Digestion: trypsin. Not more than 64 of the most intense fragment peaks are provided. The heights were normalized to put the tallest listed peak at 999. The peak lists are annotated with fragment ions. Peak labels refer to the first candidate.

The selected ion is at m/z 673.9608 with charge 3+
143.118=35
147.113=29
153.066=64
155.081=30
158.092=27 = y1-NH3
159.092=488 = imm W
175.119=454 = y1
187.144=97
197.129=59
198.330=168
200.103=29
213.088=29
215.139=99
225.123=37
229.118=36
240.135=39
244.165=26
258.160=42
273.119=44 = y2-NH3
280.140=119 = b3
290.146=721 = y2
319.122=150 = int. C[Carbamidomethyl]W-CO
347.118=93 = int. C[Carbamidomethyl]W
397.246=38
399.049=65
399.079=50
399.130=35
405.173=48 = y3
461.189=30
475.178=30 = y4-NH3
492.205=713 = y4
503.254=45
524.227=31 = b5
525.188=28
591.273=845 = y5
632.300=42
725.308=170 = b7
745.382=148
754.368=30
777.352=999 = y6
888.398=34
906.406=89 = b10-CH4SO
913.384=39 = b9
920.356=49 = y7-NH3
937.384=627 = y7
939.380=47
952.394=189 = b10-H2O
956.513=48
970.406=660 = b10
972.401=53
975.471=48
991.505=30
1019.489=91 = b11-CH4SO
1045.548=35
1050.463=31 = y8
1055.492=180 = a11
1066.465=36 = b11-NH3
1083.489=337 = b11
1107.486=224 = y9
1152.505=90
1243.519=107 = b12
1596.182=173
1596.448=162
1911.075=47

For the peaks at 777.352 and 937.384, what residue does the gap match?
Peak-to-peak difference 160.032; matches cysteine (C) with carbamidomethylation, residue mass 160.031.

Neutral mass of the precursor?
2018.861 Da, i.e. (m/z − 1.00728) × 3.

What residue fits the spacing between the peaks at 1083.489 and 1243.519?
The observed gap, 160.030, agrees with the residue mass of cysteine (C) with carbamidomethylation, 160.031.

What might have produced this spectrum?
AAHPM[Oxidation]SNSTGLC[Carbamidomethyl]WVSDDR (prob. 99%)

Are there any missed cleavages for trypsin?
No missed sites.

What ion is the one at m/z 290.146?
That's y2 at m/z 290.146, in other words the last 2 residues (DR), charge 1+.

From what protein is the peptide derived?
WD-repeat protein, putative (A0A3Q0KHR2), residues 588 to 605.

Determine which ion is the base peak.
m/z: 777.352 | Ion: y6 | Description: the last 6 residues (WVSDDR), charge 1+